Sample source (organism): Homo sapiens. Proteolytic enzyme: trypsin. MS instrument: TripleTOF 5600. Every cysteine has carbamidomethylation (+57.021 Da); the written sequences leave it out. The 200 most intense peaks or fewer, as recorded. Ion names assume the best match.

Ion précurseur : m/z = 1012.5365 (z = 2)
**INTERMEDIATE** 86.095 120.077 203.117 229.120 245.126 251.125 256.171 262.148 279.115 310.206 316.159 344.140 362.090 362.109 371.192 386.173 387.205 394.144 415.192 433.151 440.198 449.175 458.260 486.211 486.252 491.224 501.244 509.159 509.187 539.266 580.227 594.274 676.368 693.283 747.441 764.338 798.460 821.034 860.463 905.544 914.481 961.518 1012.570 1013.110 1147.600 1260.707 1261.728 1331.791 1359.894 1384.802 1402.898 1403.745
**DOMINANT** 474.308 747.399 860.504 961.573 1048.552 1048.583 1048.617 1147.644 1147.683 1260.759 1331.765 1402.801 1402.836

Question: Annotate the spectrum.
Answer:
86.095 → immonium L/I
245.126 → y2-NH3
251.125 → a2
262.148 → y2
279.115 → b2
371.192 → int DIAA
394.144 → b3
474.308 → y4
676.368 → y6
693.283 → b6
747.399 → y7
764.338 → b7
961.518 → y9
1048.552 → y10
1147.644 → y11
1260.707 → y12
1331.765 → y13
1384.802 → y14-H2O
1402.801 → y14

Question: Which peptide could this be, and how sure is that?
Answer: FMDDIAALVSTIASDIVSR (0.99)